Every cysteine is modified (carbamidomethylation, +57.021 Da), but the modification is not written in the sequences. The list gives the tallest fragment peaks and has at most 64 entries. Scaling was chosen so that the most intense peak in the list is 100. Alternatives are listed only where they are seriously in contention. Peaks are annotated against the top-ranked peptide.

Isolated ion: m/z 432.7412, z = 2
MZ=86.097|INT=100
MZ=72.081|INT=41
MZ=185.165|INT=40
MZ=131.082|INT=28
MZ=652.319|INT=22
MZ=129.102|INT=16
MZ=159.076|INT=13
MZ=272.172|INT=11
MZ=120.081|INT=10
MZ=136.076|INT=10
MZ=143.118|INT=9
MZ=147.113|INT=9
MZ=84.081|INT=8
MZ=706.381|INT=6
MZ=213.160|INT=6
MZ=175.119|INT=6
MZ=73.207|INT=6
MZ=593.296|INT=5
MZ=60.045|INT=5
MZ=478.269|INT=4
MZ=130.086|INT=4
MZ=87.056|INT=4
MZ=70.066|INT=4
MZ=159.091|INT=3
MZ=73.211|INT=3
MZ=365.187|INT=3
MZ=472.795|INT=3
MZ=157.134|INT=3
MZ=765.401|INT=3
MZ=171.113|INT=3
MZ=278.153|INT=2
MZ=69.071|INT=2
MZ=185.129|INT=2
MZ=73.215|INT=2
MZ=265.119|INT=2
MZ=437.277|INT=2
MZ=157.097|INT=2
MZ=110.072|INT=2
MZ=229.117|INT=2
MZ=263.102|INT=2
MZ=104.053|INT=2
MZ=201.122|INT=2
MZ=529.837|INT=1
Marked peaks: 72.081 imm V, 86.097 imm L/I, 136.076 imm Y, 143.118 internal-IG-28, 159.091 imm W, 171.113 internal-IG, 175.119 y1, 185.165 a2, 213.160 b2, 652.319 y5, 765.401 y6
Sequence: VIGYWAR
Certainty: 0.80
Alternatives: none close
Observed mass: 863.468 Da
Probably mixed in: SALDLSMK (2+, m/z 432.73): 147.113 y1, 159.076 b2, 278.153 y2, 365.187 y3, 478.269 y4, 593.296 y5, 706.381 y6

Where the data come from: Sample organism: Nematostella vectensis. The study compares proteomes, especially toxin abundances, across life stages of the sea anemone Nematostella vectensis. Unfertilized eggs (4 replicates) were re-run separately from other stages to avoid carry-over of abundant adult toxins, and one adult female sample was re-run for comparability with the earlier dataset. Protease used: trypsin. MS instrument: Q Exactive | fragmentation: HCD.